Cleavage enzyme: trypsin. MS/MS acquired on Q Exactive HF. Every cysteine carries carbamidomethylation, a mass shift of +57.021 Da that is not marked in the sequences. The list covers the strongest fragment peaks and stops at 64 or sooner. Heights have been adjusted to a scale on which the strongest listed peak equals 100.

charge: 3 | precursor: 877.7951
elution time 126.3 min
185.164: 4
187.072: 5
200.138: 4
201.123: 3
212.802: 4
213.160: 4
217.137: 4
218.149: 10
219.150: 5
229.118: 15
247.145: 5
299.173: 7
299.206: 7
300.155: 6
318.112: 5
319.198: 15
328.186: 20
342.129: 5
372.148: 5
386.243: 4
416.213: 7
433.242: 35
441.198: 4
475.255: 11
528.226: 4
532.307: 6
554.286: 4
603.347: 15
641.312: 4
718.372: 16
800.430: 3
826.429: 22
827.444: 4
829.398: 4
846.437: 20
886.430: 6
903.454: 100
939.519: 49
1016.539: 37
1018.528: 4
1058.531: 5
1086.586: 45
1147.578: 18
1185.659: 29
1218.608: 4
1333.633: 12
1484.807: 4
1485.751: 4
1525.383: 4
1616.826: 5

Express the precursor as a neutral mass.
Subtract 1.00728 from the m/z and multiply the result by 3: 2630.363 Da.

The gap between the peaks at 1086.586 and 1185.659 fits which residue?
A gap of 99.073 fits valine (V), residue mass 99.068.

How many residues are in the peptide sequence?
Peptide length = 25 residues.

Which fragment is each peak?
int(VL-CO) 185.164 | int(DA) 187.072 | b2 200.138 | y2-NH3 201.123 | int(VL) 213.160 | y2 218.149 | int(FV-CO) 219.150 | int(EV) 229.118 | int(FV) 247.145 | int(IGQ) 299.173 | b3 299.206 | int(IDA) 300.155 | int(DAM) 318.112 | y3 319.198 | int(VID) 328.186 | int(PDE) 342.129 | b4 386.243 | y4-NH3 416.213 | y4 433.242 | int(PDEV) 441.198 | int(FVID) 475.255 | y5 532.307 | int(PDEVL) 554.286 | y6 603.347 | y7 718.372 | b8 826.429 | y8-NH3 829.398 | y8 846.437 | y9-NH3 886.430 | y9 903.454 | b9 939.519 | y10 1016.539 | b10 1086.586 | y11 1147.578 | b11 1185.659 | y12 1218.608 | y13 1333.633 | b14 1484.807

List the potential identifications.
KAVSPDEVLFVIDAMIGQDAVNTAK - firm

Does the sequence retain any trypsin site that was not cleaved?
The missed-cleavage count is 1, with no cut after K1.

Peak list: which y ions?
y2, y3, y4, y5, y6, y7, y8, y9, y10, y11, y12 and y13.

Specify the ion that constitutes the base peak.
That's y9 at m/z 903.454, in other words the last 9 residues (GQDAVNTAK), charge 1+.